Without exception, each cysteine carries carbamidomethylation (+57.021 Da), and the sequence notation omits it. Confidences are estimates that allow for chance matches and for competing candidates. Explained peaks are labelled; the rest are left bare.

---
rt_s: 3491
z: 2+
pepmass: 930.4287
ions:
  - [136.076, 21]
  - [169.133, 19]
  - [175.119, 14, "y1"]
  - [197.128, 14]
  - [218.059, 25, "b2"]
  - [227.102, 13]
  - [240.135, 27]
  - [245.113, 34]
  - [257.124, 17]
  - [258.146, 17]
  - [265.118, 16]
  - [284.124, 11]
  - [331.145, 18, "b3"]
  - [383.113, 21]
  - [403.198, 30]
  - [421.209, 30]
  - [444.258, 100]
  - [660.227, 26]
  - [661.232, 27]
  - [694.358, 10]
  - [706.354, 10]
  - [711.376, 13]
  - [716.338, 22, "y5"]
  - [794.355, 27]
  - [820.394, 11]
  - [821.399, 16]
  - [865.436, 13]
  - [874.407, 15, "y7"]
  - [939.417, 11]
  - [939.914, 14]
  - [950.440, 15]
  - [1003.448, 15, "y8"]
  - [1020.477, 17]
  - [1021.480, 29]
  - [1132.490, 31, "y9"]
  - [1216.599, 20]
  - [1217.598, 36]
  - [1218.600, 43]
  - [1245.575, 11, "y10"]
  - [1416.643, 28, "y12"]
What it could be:
- GCLLGNIEEGTPEWER (near certain, 99%)
Elemental formula: C79H122N22O28S
Error: -4.9 ppm
Backbone bonds with an ion: 9 of 15
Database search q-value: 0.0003
Residues whose order the peaks leave open: G1-C2, G5-N6, G10-T11, P12-E15

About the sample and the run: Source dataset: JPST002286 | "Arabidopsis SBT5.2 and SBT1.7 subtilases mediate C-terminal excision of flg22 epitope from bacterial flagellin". Recorded for this sample: organism: Arabidopsis thaliana; strain: Columbia; material: leaf apoplastic fluid; genotype: wild type; extract: Lys-C/trypsin digest. The peptides result from digestion with trypsin. Which instrument and fragmentation? Q Exactive and HCD.